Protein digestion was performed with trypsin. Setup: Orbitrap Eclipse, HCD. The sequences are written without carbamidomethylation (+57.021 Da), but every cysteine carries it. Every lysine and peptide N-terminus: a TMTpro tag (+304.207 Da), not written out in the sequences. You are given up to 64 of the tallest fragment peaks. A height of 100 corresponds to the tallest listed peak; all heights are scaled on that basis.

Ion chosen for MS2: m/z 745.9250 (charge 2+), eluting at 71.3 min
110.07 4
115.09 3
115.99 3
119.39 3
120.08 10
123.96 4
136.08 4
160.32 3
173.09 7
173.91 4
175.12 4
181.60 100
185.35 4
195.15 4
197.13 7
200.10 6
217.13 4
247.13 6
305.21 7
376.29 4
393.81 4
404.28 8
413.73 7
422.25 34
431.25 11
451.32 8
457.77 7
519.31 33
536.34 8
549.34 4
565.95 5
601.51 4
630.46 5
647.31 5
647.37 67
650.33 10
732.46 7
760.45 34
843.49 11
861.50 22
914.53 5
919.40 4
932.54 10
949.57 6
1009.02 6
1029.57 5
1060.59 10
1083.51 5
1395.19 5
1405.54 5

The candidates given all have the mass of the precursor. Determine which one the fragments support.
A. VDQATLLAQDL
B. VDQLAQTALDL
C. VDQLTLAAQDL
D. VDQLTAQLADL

Option D: VDQLTAQLADL. Matched b and y ions stand at 5 for A, 7 for B, 6 for C and 9 for D.

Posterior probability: 0.99
Peak annotations:
b3	647.37
b4	760.45
b2	519.31
b5	861.50
b5-H2O	843.49
y4	431.25
b6	932.54
b7	1060.59
b1	404.28
a4	732.46
whole tag	305.21
int(TA)	173.09
y2	247.13
int(AQ)	200.10
b6-H2O	914.53
a1	376.29